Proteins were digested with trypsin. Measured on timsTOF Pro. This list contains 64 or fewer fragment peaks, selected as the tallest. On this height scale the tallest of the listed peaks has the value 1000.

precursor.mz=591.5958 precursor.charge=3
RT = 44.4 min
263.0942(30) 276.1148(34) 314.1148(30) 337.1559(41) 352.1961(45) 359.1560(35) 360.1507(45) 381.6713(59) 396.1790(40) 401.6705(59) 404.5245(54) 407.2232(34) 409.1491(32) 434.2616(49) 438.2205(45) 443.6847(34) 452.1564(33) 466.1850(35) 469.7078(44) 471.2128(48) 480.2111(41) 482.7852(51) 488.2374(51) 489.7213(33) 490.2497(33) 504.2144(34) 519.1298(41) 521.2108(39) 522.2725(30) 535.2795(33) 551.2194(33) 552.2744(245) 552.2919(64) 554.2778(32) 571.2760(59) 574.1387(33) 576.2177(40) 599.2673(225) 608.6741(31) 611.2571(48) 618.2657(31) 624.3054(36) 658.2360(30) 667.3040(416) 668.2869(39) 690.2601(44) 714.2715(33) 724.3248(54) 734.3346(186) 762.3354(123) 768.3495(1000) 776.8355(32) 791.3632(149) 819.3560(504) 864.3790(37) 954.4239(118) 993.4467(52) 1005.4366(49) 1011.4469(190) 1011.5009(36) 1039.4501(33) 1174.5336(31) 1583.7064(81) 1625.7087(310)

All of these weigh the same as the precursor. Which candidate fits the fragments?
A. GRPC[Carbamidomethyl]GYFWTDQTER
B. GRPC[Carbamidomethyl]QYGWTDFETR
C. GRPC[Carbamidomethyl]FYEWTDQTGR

B fits best. Totals of matched b and y ions: 1 for A, 12 for B and 2 for C.

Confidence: very strong
Annotation: {"y4+": 552.2744, "y5+": 667.3040, "y6+": 768.3495, "y7+": 954.4239, "y8+": 1011.4469, "b4+": 471.2128, "b5+": 599.2673, "b6+": 762.3354, "b6++": 381.6713, "b7+": 819.3560, "b8+": 1005.4366, "b10++": 611.2571, "y8-H2O+": 993.4467, "b7-NH3++": 401.6705, "a5+": 571.2760, "a6+": 734.3346, "a7+": 791.3632, "internal C[Carbamidomethyl]QY": 452.1564}